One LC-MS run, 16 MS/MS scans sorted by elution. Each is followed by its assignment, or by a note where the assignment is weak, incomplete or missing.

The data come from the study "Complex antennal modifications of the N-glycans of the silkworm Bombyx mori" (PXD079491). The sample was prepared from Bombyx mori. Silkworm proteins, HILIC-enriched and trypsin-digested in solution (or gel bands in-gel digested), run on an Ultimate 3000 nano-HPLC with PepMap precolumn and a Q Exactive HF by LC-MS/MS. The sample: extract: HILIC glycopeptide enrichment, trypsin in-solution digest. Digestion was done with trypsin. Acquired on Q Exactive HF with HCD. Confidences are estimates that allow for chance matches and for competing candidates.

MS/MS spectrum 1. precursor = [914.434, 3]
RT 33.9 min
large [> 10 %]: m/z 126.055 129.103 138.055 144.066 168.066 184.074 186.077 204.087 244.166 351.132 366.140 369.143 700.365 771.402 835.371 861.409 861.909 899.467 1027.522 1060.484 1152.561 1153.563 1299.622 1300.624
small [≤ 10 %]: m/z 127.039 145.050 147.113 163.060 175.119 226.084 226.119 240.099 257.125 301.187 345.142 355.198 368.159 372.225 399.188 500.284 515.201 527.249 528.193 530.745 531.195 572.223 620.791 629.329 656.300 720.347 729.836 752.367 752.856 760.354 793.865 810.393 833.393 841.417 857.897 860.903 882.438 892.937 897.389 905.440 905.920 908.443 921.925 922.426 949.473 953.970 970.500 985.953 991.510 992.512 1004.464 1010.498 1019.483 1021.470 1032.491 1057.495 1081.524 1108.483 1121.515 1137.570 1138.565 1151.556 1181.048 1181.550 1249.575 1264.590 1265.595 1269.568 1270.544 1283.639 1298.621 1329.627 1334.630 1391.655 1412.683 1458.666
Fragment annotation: 1060.484 b9, 835.371 b7, 244.166 y2, 129.103 y1-H2O, 771.402 y7, 700.365 y6, 899.467 y8, 1027.522 y9, 841.417 y15++, 530.745 b9++, 629.329 y5, 1249.575 b22++, 905.440 y16++, 1283.639 y11, 1021.470 b18++, 1137.570 y10-H2O, 985.953 b17++, 720.347 b6, 1412.683 y12, 882.438 y8-NH3, 399.188 int. PTAE, 729.836 b13++, 500.284 y4, 857.897 b15++, 1458.666 b13, 1010.498 y9-NH3, 147.113 y1, 372.225 y3, 922.426 b16++ 13C, 1032.491 a9, 527.249 int. PTAEQ, 1121.515 b20++, 953.970 y17++, 793.865 b14++, 620.791 b11-H2O++, 355.198 y3-NH3, 921.925 b16++, 1329.627 b12
Peptide matches:
- TPQQH[Carbamidomethyl]ADPQPTAEQQQQAAEQQPK (possible)
- [Carbamidomethyl]-TPQQHADPQPTAEQQQQAAEQQPK (unlikely)
The doubt is over which residue is modified.

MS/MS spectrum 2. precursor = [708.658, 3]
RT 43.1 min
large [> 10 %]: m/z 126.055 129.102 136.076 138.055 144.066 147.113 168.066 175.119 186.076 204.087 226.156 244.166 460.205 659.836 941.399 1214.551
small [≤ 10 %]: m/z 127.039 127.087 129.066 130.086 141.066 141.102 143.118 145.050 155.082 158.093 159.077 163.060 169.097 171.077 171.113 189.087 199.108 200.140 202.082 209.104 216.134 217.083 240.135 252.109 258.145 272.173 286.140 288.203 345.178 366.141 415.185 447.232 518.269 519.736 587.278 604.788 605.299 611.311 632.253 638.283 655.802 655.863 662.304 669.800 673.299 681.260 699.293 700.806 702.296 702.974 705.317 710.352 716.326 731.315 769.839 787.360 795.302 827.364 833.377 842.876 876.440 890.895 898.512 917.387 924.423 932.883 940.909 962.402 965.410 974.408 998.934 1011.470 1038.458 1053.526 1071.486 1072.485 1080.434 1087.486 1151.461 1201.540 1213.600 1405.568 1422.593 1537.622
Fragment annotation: 244.166 y2, 129.102 y1-H2O, 147.113 y1, 226.156 y2-H2O, 460.205 b4, 130.086 y1-NH3, 702.974 precursor-NH3+++, 787.360 y7, 604.788 y11++, 940.909 b18++, 924.423 y8, 1038.458 y9, 716.326 y6, 345.178 b3, 632.253 b6, 731.315 b7, 699.293 y6-NH3, 199.108 b2-NH3, 519.736 y9++, 286.140 int. DVA, 216.134 b2, 587.278 y5
Peptide matches:
- KSEN[Deamidated]GDVANGINHAENNDPK (likely)
- KSENGDVAN[Deamidated]GINHAENNDPK (unlikely)
The doubt is over which residue is modified.

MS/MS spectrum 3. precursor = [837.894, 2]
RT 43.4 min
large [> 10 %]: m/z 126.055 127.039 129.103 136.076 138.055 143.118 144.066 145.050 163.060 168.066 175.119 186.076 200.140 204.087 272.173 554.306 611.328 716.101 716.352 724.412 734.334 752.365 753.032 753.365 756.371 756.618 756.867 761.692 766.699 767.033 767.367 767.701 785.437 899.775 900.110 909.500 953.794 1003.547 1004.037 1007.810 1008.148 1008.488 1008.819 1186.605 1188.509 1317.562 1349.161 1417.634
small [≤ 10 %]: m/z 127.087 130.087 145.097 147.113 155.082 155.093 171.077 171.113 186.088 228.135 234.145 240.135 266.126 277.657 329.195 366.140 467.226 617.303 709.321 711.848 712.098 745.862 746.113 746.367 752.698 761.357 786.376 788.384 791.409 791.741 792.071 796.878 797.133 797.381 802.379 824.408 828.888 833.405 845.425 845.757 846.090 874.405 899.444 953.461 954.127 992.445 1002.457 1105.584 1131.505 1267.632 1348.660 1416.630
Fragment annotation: 175.119 y1, 136.076 immonium Y, 1188.509 y9, 1317.562 y10, 1417.634 y11 13C, 1416.630 y11, 1002.457 y7, 467.226 y3, 240.135 b2-H2O, 1131.505 y8
Peptide matches:
- KEVEGEYEKDYER via the M+1 peak (probable)

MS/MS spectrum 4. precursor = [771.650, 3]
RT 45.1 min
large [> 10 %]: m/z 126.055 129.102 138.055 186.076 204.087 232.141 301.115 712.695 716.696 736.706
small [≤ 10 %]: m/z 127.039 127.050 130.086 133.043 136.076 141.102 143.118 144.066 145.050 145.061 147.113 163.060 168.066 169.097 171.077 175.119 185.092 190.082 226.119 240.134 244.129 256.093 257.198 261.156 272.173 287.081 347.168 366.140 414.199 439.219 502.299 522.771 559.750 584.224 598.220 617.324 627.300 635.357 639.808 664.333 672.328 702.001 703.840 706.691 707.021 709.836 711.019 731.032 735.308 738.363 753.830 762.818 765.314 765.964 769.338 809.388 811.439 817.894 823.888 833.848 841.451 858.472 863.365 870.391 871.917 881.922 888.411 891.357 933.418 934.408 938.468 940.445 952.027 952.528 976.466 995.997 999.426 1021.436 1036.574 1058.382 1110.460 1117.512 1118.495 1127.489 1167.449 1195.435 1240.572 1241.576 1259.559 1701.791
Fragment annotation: 232.141 y2, 1118.495 y10, 175.119 y1, 559.750 y10++, 347.168 y3, 145.061 b2, 133.043 immonium C(cam), 833.848 y15++, 1021.436 y9, 1195.435 b11, 765.314 y14++, 765.964 precursor-NH3+++, 891.357 y16++, 735.308 y6, 934.408 y8, 127.050 b2-H2O, 1058.382 b10, 1167.449 a11, 598.220 b11++, 863.365 y7, 287.081 b3-H2O
Peptide matches:
- GSC[Carbamidomethyl]NLDHGGC[Carbamidomethyl]HPSAQC[Carbamidomethyl]IDN[Deamidated]GR (probable)

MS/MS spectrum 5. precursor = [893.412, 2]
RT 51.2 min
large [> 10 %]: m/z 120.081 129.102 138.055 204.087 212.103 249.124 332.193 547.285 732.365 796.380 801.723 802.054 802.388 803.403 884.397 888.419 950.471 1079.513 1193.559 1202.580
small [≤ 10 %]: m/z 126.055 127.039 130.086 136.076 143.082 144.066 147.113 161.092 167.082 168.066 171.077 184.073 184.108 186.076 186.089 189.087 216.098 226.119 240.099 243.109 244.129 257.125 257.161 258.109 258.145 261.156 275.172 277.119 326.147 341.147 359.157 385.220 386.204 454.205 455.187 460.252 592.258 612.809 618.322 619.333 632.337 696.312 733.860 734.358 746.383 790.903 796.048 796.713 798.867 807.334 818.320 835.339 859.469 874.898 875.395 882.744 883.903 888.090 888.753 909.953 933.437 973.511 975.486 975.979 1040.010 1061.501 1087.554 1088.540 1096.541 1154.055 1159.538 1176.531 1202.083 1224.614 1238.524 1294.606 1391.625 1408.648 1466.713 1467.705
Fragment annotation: 120.081 immonium F, 950.471 y9, 803.403 y8, 884.397 precursor-NH3++, 129.102 y1-H2O, 1193.559 y11, 732.365 y7, 547.285 y5, 1079.513 y10, 332.193 y3, 261.156 y2, 1294.606 y12, 147.113 y1, 171.077 b2-H2O, 618.322 y6, 189.087 b2, 883.903 precursor-H2O++, 258.109 b3-H2O, 1408.648 y13, 161.092 a2, 359.157 b4-H2O, 460.252 y4, 130.086 y1-NH3, 798.867 y15++, 835.339 b8, 1391.625 y13-NH3, 1176.531 y11-NH3, 818.320 b8-NH3, 257.125 int. ANA, 1238.524 b12, 1061.501 y10-H2O, 244.129 y2-NH3, 696.312 y13-NH3++, 933.437 y9-NH3, 592.258 b6
Peptide matches:
- STSTNTNEFANASQANK via the M+1 peak (confident)

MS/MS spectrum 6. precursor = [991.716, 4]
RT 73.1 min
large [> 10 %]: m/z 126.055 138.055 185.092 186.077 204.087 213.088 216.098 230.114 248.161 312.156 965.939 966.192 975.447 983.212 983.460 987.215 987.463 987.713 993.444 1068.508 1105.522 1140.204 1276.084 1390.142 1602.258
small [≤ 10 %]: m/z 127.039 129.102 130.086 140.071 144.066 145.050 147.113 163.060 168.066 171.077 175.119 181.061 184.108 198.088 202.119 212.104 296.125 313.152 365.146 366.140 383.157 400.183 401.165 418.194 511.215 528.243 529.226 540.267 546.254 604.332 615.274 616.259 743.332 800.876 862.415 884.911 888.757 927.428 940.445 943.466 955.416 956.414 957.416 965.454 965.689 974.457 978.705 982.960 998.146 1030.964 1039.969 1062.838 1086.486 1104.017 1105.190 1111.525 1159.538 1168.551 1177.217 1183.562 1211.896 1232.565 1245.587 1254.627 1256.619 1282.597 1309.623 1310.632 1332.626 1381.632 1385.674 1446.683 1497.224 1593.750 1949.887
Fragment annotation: nothing assigned
Peptide matches: unknown

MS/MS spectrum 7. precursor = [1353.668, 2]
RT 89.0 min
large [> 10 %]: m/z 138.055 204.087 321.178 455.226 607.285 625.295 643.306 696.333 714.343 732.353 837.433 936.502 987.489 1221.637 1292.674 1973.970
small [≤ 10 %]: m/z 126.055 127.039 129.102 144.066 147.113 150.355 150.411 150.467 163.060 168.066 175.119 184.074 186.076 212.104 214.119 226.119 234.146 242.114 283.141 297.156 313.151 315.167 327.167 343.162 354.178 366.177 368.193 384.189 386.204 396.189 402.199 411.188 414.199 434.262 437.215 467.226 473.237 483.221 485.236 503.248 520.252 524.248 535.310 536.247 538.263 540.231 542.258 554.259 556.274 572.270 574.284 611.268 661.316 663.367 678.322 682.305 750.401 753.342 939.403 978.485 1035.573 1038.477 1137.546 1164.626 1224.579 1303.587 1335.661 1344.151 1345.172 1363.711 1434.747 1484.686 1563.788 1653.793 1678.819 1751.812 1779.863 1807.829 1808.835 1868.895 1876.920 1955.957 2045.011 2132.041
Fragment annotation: 1973.970 y20, 987.489 y20++, 714.343 b9-H2O, 837.433 y8, 732.353 b9, 321.178 y3, 1221.637 y12, 1292.674 y13, 936.502 y9, 643.306 b8-H2O, 1363.711 y14, 485.236 b6-H2O, 1035.573 y10, 556.274 b7-H2O, 1876.920 y19, 750.401 y7, 661.316 b8, 1344.151 precursor-H2O++, 384.189 b5-H2O, 535.310 y5, 1563.788 y16, 611.268 int. PPTDEA, 2045.011 y21, 2132.041 y22, 1434.747 y15, 574.284 b7, 315.167 b4, 411.188 int. PPTD, 540.231 int. PPTDE, 503.248 b6, 129.102 y1-H2O, 434.262 y4, 234.146 y2, 978.485 y20-H2O++, 214.119 b3, 297.156 b4-H2O, 343.162 int. EAAA, 663.367 y6, 147.113 y1, 1484.686 b17, 1868.895 b21, 402.199 b5, 1678.819 y17, 327.167 int. ASAP, 1779.863 y18, 1751.812 b20-H2O
Peptide matches:
- AAATSTASAPPTDEAAAGEVVSSQTISSK via the M+1 peak (confident)

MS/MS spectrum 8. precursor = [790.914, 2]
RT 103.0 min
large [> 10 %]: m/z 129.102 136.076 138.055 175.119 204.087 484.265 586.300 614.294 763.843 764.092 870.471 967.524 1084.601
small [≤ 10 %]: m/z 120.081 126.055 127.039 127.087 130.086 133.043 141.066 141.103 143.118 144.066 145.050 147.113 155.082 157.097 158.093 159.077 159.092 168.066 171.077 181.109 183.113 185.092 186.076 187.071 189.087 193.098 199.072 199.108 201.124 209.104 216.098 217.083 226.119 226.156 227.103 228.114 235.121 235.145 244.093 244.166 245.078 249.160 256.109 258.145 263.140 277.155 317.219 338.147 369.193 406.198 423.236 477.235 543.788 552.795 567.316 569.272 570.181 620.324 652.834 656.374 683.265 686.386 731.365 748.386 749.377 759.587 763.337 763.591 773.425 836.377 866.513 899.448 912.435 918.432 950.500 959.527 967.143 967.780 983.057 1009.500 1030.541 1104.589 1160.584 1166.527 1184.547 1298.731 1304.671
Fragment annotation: 967.524 y9, 136.076 immonium Y, 586.300 a5, 614.294 b5, 484.265 y9++, 870.471 y8, 175.119 y1, 249.160 a2, 277.155 b2, 209.104 int. AH, 406.198 b3, 1104.589 y10, 338.147 int. EAH, 950.500 y9-NH3, 477.235 b4, 181.109 int. AH-CO, 552.795 y10++, 567.316 int. PSPSVV, 1160.584 b11-H2O, 235.121 int. HP, 157.097 int. PS-CO, 185.092 int. PS, 543.788 y10-H2O++, 686.386 y6, 773.425 y7, 158.093 y1-NH3, 1304.671 y12, 652.834 y12++
Peptide matches:
- YIEAHPPSPSVVER (confident)

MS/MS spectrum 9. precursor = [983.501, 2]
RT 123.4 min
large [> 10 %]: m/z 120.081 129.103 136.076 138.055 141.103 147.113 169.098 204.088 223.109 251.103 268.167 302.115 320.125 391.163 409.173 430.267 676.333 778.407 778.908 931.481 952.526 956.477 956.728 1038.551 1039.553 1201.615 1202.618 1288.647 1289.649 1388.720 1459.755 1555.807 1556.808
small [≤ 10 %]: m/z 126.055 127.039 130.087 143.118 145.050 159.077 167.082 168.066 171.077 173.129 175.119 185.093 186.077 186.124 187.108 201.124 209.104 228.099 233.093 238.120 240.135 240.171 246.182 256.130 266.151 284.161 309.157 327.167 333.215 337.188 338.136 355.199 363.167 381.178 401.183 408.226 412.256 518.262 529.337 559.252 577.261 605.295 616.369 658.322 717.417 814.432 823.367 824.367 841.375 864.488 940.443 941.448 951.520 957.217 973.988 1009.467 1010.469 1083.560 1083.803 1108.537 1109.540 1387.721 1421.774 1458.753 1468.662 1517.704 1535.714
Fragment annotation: 430.267 y4, 136.076 immonium Y, 1289.649 y12 13C, 1556.808 y15 13C, 778.908 y15++ 13C, 169.098 int. AP, 320.125 b3-H2O, 1288.647 y12, 391.163 b4-H2O, 1202.618 y11 13C, 1039.553 y10 13C, 268.167 int. PAV, 1388.720 y13 13C, 141.103 int. AP-CO, 1038.551 y10, 1555.807 y15, 129.103 y1-H2O, 251.103 b2, 147.113 y1, 1201.615 y11, 676.333 b7, 409.173 b4, 120.081 immonium F, 223.109 a2, 778.407 y15++, 952.526 y9 13C, 1459.755 y14 13C, 233.093 b2-H2O, 717.417 y7, 951.520 y9, 616.369 y6, 338.136 b3, 355.199 int. PAVS, 658.322 b7-H2O, 1387.721 y13, 130.087 y1-NH3, 246.182 y2, 529.337 y5, 864.488 y8, 381.178 a4, 266.151 int. SVP-H2O, 240.135 int. APA, 185.093 int. PS, 412.256 y4-H2O, 284.161 int. SVP, 577.261 b6, 327.167 int. SAPA, 256.130 int. SAP, 518.262 int. PAVSY, 167.082 int. PS-H2O, 1458.753 y14, 238.120 int. SAP-H2O, 187.108 int. VS, 333.215 y3, 605.295 int. PAVSYS, 159.077 int. SA, 559.252 b6-H2O
Peptide matches:
- YSSAPAVSYSSFTSVPSVK via the M+2 peak (confident)

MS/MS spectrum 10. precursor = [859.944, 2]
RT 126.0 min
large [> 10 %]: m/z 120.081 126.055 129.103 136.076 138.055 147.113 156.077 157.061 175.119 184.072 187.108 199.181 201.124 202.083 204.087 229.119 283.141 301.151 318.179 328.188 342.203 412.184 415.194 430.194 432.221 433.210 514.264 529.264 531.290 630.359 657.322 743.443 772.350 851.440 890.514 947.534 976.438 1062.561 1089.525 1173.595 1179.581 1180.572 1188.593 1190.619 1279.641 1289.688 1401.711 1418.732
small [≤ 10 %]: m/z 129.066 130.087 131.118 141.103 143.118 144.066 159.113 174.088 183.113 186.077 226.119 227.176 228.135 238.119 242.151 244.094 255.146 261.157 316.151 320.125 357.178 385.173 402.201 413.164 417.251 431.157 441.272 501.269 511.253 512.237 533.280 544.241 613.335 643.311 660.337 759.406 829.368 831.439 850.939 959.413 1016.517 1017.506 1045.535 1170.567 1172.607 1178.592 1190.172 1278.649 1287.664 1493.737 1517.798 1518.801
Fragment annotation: nothing assigned
Peptide matches: not identified

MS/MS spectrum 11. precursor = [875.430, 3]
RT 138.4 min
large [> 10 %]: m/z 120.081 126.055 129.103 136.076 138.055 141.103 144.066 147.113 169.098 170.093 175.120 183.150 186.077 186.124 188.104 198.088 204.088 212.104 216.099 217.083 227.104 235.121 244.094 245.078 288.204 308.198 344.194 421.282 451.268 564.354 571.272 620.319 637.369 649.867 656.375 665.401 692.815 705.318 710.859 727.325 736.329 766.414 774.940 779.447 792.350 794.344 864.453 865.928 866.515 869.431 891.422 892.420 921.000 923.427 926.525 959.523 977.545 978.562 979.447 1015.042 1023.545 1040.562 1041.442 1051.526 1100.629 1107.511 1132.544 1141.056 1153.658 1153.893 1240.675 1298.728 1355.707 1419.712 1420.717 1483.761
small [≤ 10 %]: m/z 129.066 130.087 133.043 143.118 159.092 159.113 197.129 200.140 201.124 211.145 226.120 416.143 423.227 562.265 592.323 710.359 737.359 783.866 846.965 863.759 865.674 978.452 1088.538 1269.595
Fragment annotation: 1040.562 y8, 136.076 immonium Y, 175.120 y1, 1355.707 y11, 779.447 y6, 216.099 b2, 120.081 immonium F, 1240.675 y10, 451.268 y3, 188.104 a2, 869.431 precursor-H2O+++, 766.414 b7, 1141.056 y19++, 198.088 b2-H2O, 727.325 b13-H2O++, 1483.761 y12, 288.204 y2, 344.194 b3, 665.401 y5, 637.369 b6, 571.272 b10++, 1132.544 y19-NH3++, 736.329 b13++, 244.094 int. QD, 564.354 y4, 692.815 b12++, 923.427 b16++, 783.866 b14-H2O++, 423.227 int. PPVE, 562.265 b10-H2O++, 133.043 immonium C(cam), 201.124 int. SI, 197.129 int. PV, 200.140 int. AK, 1269.595 b11
Peptide matches:
- [Carbamidomethyl]-SAKPPVEC[Carbamidomethyl]NTQDSINFNTLYLR (likely)

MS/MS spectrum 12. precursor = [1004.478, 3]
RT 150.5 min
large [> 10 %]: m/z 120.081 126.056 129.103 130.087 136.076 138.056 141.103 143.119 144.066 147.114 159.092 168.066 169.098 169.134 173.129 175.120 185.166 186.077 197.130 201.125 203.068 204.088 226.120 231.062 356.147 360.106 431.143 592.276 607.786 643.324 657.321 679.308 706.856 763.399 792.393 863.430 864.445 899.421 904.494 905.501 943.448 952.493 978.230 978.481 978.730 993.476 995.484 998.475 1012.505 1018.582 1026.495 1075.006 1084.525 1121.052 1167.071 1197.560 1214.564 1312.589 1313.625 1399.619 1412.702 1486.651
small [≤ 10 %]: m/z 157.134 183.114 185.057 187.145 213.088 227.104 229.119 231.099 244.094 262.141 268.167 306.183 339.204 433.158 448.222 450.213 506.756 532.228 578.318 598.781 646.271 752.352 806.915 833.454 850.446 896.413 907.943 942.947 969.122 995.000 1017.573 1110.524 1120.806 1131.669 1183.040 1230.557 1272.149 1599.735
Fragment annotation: 607.786 b10++, 136.076 immonium Y, 657.321 b11++, 120.081 immonium F, 706.856 b12++, 129.103 y1-H2O, 679.308 y6, 763.399 b13++, 863.430 y8, 1486.651 y14, 792.393 y7, 147.114 y1, 201.125 int. IS, 1197.560 y11, 592.276 y5, 1313.625 b11, 1214.564 b10, 1399.619 y13, 159.092 immonium W, 1026.495 y9, 998.475 precursor-H2O+++, 1312.589 y12, 993.476 b18++, 1412.702 b12, 173.129 int. IS-CO, 203.068 int. SD, 899.421 b7, 130.087 y1-NH3, 1075.006 b19++, 1167.071 b21++, 1012.505 b8, 306.183 a3, 262.141 y2, 806.915 b14++, 907.943 b16++, 1110.524 b20++, 598.781 b10-H2O++, 1599.735 y15, 448.222 y3, 506.756 b8++, 450.213 b7++, 185.057 int. SD-H2O, 752.352 b6, 183.114 int. IS-H2O
Peptide matches:
- LYGHSH[Carbamidomethyl]FISDVVLSSDGNYALSGSWDK (unlikely)
- LYGH[Carbamidomethyl]SHFISDVVLSSDGNYALSGSWDK (unlikely)
The doubt is over which residue is modified.

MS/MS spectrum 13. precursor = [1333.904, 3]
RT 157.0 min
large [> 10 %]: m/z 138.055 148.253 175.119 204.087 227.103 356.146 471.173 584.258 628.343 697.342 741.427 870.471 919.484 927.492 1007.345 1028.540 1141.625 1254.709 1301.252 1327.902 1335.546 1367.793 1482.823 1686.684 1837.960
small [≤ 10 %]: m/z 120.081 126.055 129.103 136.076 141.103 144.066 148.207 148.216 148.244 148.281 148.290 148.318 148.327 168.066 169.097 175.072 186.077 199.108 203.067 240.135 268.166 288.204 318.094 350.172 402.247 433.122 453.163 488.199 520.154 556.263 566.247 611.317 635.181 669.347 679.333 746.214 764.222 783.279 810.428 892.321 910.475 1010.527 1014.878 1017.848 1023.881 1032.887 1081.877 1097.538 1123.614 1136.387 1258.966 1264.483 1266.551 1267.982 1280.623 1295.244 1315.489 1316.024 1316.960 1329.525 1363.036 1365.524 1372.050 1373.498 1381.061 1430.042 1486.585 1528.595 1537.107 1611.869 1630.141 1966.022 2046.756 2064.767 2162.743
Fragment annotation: 1028.540 y9, 628.343 y5, 1141.625 y10, 927.492 y8, 1254.709 y11, 471.173 int. PEED, 1301.252 precursor-H3PO4+++, 1837.960 y16, 741.427 y6, 1367.793 y12, 584.258 int. PEEDL, 919.484 y16++, 356.146 int. PEE, 870.471 y7, 697.342 int. PEEDLL, 175.119 y1, 1007.345 b9, 227.103 int. PE, 1327.902 precursor-H2O+++, 1482.823 y13, 1686.684 b30++, 1136.387 b10, 1081.877 b19++, 1264.483 b11, 402.247 y3, 169.097 int. AP, 1611.869 y14, 203.067 b2, 1316.960 b23++, 1430.042 b25++, 1486.585 b26++, 635.181 b6, 611.317 y5-NH3, 764.222 b7, 1373.498 b24++, 199.108 int. PE-CO, 2162.743 b19, 1266.551 y33+++, 1537.107 b27++, 141.103 int. AP-CO, 1966.022 y18, 2064.767 b19-H3PO4, 520.154 b5, 1267.982 b23-H3PO4++, 288.204 y2, 1032.887 b19-H3PO4++, 1123.614 y10-H2O, 1365.524 b12, 1010.527 y9-H2O, 1017.848 b17++, 746.214 b7-H2O, 1528.595 b27-NH3++, 318.094 int. DSD, 433.122 int. DSDD, 175.072 a2, 1630.141 b29++, 488.199 int. DDEK, 1381.061 b25-H3PO4++, 892.321 b8
Peptide matches:
- SDSDDDEKDEKTS[Phospho]DEEEGAPEEDLLLTGEIPENLR (probable)
- SDSDDDEKDEKT[Phospho]SDEEEGAPEEDLLLTGEIPENLR (unlikely)
The doubt is over which residue is modified.

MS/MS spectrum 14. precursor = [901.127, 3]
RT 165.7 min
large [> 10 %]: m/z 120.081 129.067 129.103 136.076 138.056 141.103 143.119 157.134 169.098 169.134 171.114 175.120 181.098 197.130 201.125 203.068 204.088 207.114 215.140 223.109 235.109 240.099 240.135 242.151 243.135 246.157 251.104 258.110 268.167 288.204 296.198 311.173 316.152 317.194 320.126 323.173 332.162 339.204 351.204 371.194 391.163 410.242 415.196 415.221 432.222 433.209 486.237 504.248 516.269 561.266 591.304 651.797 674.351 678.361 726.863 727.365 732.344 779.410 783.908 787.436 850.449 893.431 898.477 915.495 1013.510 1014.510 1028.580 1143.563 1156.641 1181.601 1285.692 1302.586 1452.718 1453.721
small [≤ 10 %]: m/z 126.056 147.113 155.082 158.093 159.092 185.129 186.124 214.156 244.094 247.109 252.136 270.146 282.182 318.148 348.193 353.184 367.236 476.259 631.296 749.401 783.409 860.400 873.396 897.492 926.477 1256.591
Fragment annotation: 674.351 y6, 915.495 y8, 316.152 b3, 561.266 y5, 787.436 y7, 175.120 y1, 432.222 y4, 1028.580 y9, 317.194 y3, 415.221 b4, 1285.692 y11, 1156.641 y10, 258.110 int. DAA, 246.157 y2, 516.269 b5, 415.196 y4-NH3, 203.068 b2, 371.194 int. IEQ, 1302.586 b12, 732.344 b7, 1143.563 y20++, 631.296 b6, 353.184 int. IEQ-H2O, 158.093 y1-NH3, 860.400 b8
Peptide matches:
- SDIVTDTQNEQAIEQIQLLEDAAR via the M+1 peak (confident)

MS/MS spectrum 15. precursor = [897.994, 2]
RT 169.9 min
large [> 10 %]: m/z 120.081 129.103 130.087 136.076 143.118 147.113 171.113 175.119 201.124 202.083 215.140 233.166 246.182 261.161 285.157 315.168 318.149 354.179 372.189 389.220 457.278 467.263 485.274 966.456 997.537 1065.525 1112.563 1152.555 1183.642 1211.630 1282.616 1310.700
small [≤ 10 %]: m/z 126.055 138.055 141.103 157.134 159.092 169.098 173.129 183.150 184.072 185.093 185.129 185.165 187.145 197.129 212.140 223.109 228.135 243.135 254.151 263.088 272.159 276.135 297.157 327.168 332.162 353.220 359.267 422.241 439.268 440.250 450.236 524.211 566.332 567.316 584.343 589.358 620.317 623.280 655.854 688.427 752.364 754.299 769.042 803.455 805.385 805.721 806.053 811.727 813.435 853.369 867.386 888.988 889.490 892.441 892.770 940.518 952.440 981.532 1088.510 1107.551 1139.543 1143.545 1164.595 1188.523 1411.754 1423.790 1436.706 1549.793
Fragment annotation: 129.103 y1-H2O, 1211.630 y11, 1112.563 y10, 1310.700 y12, 143.118 a2, 147.113 y1, 997.537 y9, 372.189 b4, 354.179 b4-H2O, 130.087 y1-NH3, 171.113 b2, 285.157 b3, 246.182 y2, 457.278 a5, 485.274 b5, 467.263 b5-H2O, 315.168 int. LNS, 584.343 b6, 589.358 y5, 803.455 y7, 889.490 precursor-H2O++ 13C, 1436.706 b14, 688.427 y6, 940.518 y8, 297.157 int. LNS-H2O, 1549.793 b15, 1423.790 y13, 888.988 precursor-H2O++, 566.332 b6-H2O, 1107.551 b11, 359.267 y3, 655.854 y12++, 567.316 b6-NH3
Peptide matches:
- GLNSLVVDGHDVTELVK (confident)

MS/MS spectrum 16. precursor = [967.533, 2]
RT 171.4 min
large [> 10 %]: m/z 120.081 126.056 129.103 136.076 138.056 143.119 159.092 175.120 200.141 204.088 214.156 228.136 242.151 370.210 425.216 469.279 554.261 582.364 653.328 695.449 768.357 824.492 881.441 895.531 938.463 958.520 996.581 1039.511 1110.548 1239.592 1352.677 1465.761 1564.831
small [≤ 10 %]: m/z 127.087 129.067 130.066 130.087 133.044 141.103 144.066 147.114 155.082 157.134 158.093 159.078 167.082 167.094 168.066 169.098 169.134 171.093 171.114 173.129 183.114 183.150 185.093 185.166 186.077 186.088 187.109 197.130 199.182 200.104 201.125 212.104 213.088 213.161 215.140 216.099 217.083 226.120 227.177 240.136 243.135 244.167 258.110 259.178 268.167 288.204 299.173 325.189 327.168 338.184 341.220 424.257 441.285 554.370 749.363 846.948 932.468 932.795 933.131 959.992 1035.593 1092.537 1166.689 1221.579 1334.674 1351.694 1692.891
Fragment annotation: 370.210 b3, 469.279 b4, 143.119 a1, 938.463 y8, 242.151 b2, 1352.677 y12, 582.364 b5, 1110.548 y10, 1239.592 y11, 1039.511 y9, 214.156 a2, 136.076 immonium Y, 1465.761 y13, 653.328 y5, 175.120 y1, 824.492 b7, 768.357 y6, 695.449 b6, 425.216 y3, 228.136 int. QV, 895.531 b8, 200.141 int. QV-CO, 881.441 y7, 1564.831 y14, 554.261 y4, 958.520 precursor-H2O++, 996.581 b9, 341.220 int. QVI, 441.285 a4, 1035.593 b10-H2O, 1221.579 y11-H2O, 299.173 int. AQV, 1692.891 y15, 200.104 int. AQ, 338.184 y2, 846.948 y15++, 554.370 a5, 185.166 int. VI-CO, 158.093 y1-NH3, 215.140 int. LE-CO, 243.135 int. LE, 1092.537 y10-H2O, 171.114 b1, 1166.689 b11, 1334.674 y12-H2O, 199.182 int. IL-CO, 213.161 int. VI, 217.083 int. ES, 159.078 int. TG, 227.177 int. IL
Peptide matches:
- [Carbamidomethyl]-IAQVILEATGLDVESYR (probable)